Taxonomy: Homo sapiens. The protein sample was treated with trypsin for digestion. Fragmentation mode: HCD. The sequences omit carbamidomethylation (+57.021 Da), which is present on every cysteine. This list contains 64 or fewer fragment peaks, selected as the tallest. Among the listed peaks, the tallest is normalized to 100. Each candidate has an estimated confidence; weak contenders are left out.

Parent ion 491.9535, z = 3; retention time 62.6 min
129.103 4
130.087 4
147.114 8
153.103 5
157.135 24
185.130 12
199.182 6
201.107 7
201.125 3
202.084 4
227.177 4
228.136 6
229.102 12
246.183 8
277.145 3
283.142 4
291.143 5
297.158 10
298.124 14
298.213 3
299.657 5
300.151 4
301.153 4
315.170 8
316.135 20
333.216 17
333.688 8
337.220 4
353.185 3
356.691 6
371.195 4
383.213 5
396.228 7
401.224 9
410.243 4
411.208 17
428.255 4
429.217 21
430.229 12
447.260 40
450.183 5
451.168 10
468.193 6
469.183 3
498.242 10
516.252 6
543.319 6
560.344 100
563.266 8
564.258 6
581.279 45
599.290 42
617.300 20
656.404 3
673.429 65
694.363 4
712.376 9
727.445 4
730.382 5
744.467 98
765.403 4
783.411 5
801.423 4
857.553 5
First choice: PMSLSTIAILNSVK
Estimated probability: 0.99
Alternatives: none found
Modified residues: none
Calculated monoisotopic mass: 1472.8273 Da
Precursor neutral mass: 1472.839 Da
Assigned peaks: 129.103 = y1-H2O, 130.087 = y1-NH3, 147.114 = y1, 157.135 = internal-IA-CO, 185.130 = internal-IA, 199.182 = internal-IL-CO, 201.107 = a2, 201.125 = internal-SL, 202.084 = internal-NS, 227.177 = internal-IL, 228.136 = internal-LN, 229.102 = b2, 246.183 = y2, 283.142 = internal-NSV-H2O, 297.158 = internal-LNS-H2O, 298.124 = b3-H2O, 298.213 = internal-IAI, 301.153 = internal-NSV, 315.170 = internal-LNS, 316.135 = b3, 333.216 = y3, 337.220 = y6^2, 401.224 = a4, 411.208 = b4-H2O, 428.255 = internal-ILNS, 429.217 = b4, 430.229 = y4-NH3, 447.260 = y4, 498.242 = b5-H2O, 516.252 = b5, 543.319 = y5-NH3, 560.344 = y5, 599.290 = b6-H2O, 617.300 = b6, 656.404 = y6-NH3, 673.429 = y6, 712.376 = b7-H2O, 727.445 = y7-NH3, 730.382 = b7, 744.467 = y7, 783.411 = b8-H2O, 801.423 = b8, 857.553 = y8